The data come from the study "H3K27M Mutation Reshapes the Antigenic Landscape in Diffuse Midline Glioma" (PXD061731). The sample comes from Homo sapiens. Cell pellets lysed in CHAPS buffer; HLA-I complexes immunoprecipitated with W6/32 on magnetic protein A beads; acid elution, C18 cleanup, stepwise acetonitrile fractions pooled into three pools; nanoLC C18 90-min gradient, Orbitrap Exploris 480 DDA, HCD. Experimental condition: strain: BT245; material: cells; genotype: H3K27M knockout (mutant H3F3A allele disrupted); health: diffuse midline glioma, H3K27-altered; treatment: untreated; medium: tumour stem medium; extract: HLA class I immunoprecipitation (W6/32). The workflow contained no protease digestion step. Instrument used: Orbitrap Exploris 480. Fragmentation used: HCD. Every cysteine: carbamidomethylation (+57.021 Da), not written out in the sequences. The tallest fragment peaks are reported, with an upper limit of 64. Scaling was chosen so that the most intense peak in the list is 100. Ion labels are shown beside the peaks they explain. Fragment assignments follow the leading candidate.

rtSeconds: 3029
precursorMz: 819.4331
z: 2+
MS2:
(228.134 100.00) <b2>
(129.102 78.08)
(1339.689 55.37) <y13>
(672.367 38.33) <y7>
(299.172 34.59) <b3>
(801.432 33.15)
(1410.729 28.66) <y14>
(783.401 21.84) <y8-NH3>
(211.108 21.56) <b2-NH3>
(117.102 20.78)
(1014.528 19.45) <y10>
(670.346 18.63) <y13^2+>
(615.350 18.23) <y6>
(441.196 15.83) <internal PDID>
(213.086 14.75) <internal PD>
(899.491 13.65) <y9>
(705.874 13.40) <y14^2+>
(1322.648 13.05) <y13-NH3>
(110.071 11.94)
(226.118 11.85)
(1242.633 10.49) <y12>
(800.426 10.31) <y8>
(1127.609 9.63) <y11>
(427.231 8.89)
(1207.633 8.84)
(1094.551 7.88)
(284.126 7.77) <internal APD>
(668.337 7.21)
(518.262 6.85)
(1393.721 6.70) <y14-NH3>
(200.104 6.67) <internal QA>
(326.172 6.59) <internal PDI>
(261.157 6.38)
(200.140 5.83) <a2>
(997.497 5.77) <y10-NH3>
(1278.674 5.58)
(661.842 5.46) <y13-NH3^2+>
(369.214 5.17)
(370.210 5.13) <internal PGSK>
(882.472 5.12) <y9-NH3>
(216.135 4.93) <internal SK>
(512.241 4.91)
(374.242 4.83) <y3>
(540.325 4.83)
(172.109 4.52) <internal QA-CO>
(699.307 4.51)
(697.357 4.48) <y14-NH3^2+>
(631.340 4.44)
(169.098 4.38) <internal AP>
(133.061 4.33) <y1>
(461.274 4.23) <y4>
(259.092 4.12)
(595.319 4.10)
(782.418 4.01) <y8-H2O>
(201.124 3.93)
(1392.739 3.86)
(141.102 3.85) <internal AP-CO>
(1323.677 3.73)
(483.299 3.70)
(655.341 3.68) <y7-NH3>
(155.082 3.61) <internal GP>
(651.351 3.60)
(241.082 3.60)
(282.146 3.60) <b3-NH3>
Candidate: VQAPDIDVQGPGSKLN [very strong]
Modified residues: none
Formula: C70H116N20O25
Calculated mass: 1636.8420 Da
Share of listed intensity explained: 68%
Bonds covered: 12 of 15
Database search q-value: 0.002
Taxon: Homo sapiens
Stretches of unproven order: V1-Q2, P11-G12, K14-L15